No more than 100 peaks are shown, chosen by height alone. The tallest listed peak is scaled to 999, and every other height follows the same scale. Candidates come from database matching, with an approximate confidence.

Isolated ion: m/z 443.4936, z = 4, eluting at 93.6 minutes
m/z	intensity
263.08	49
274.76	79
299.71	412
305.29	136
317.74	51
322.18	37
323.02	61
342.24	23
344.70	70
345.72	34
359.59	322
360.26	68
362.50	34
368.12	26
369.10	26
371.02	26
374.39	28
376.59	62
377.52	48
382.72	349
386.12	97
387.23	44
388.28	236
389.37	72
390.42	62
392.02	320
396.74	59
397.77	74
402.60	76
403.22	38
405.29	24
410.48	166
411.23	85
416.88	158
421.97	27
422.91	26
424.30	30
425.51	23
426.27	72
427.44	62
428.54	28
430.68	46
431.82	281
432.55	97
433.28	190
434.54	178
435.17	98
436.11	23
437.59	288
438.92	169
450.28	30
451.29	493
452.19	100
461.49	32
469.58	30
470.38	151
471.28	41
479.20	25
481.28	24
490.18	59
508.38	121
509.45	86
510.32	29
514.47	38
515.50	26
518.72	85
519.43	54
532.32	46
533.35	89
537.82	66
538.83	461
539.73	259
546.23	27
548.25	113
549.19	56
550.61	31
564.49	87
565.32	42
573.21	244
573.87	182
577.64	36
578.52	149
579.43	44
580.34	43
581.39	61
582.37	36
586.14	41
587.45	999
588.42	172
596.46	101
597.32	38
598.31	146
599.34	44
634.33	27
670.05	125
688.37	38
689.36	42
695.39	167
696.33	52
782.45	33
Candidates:
1) [+304.2071]-QFDHFGHFK[+304.2071] (prob. 99%)
Mods: a TMTpro tag on the N-terminus and a TMTpro tag on K9
Chemical formula: C72[13C]14H121N17[15N]4O19
Theoretical neutral mass: 1769.9499 Da
Protein: Zinc finger protein 131 (ZNF131, P52739)
Position in protein: 336-344
Observed mass: 1769.945 Da
Peak identities:
  299.71 y2 2+
  359.59 y6 3+
  392.02 b7 3+
  416.88 b4 2+
  433.28 b1
  451.29 y1
  452.19 y1 M+1
  470.38 y5 2+
  518.72 b6 2+
  538.83 y6 2+
  578.52 b7-H2O 2+
  587.45 b7 2+
  596.46 y7 2+
  598.31 y2
  599.34 y2 M+1
  670.05 y8 2+
  695.39 b3
  696.33 b3 M+1

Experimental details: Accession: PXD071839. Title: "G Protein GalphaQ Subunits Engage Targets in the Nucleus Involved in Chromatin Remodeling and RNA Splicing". Taxon: Homo sapiens. Sample details: strain: HEK293A; material: cells; extract: streptavidin pulldown of biotinylated proteins; multiplexed conditions: Galphaq(Q209L)-TurboID, Galphaq(wild type)-TurboID, TurboID-CaaX control. The digest was prepared with trypsin. The fragmentation method was CID, and the measurements were made on Orbitrap Fusion. Fragment masses are of low resolution, good to about 0.5 m/z.